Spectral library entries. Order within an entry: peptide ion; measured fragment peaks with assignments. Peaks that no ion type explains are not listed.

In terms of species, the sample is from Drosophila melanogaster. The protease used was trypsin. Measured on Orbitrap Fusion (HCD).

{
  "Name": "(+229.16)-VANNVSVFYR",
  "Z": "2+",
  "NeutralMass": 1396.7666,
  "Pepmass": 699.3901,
  "moz": [120.081, 136.076, 158.092, 175.119, 186.087, 214.118, 229.093, 230.170, 283.144, 300.129, 301.243, 311.138, 321.155, 328.161, 329.238, 334.175, 338.181, 372.280, 399.198, 400.275, 468.222, 485.249, 486.323, 514.317, 567.289, 584.318, 600.365, 628.360, 671.350, 690.384, 690.877, 727.429, 770.418, 786.466, 796.450, 814.461, 867.435, 884.461, 885.534, 895.518, 913.529, 981.476, 998.504, 1032.602, 1051.530, 1052.514, 1060.597, 1069.540],
  "intensity": [12.9, 14.4, 8.2, 40.4, 2.2, 1.7, 2.4, 100.0, 10.5, 4.8, 35.6, 5.1, 17.1, 2.5, 33.1, 2.5, 6.7, 3.6, 5.0, 15.9, 14.1, 7.6, 2.4, 16.9, 4.0, 4.8, 6.5, 42.5, 10.9, 4.5, 12.5, 18.9, 8.0, 3.2, 19.2, 40.8, 4.7, 8.5, 6.3, 11.1, 21.1, 3.5, 14.7, 3.3, 2.0, 2.6, 12.8, 52.7],
  "ann": ["F immonium", "Y immonium", "y1-NH3", "y1", "int AN", "int NV", "int NN", "tag ion", "int FY-CO", "int ANN", "a1", "int FY", "y2-NH3", "int NNV", "b1", "int SVF", "y2", "a2", "int ANNV", "b2", "y3-NH3", "y3", "a3", "b3", "y4-NH3", "y4", "a4", "b4", "y5", "precursor-H2O^2+", "precursor-NH3^2+", "b5", "y6", "a6", "b6-H2O", "b6", "y7-NH3", "y7", "a7", "b7-H2O", "b7", "y8-NH3", "y8", "a8", "y9-H2O", "y9-NH3", "b8", "y9"]
}
ID confidence: 0.99